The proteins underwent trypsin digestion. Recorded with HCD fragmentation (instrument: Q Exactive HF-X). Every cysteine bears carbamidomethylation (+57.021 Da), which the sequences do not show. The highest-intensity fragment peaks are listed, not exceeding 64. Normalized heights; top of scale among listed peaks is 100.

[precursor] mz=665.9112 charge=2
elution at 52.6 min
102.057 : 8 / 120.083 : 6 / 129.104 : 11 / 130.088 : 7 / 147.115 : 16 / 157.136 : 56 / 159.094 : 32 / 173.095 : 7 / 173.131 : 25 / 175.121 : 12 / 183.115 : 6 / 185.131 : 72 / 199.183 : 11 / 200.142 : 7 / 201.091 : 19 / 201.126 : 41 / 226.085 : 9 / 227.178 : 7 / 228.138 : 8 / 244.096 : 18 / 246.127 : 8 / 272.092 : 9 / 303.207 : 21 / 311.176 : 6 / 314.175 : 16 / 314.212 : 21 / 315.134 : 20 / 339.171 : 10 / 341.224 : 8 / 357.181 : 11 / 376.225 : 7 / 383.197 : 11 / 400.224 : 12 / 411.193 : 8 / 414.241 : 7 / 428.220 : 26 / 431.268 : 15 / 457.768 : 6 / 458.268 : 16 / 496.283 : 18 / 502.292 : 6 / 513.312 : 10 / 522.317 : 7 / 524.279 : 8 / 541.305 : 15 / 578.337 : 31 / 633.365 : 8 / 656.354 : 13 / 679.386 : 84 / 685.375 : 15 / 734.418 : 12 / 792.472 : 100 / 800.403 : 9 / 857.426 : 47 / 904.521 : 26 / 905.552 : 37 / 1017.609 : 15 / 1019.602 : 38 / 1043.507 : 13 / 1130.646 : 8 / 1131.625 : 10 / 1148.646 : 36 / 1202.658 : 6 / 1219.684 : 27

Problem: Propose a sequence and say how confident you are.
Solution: TVILGLTGSIATGK
Assignment confidence: confident, 99%

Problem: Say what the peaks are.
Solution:
129.104	y1-H2O
130.088	y1-NH3
147.115	y1
173.131	a2
183.115	b2-H2O
201.126	b2
314.212	b3
376.225	y4
633.365	y7
734.418	y8
904.521	y10
1017.609	y11
Probably mixed in: IAENLLTFQGVK [z=2] - b2 185.131, y3 303.207, b3 314.175, b4 428.220, y4 431.268, b5 541.305, y5 578.337, y6 679.386, y7 792.472, y8 905.552, y9 1019.602, y10 1148.646, y11 1219.684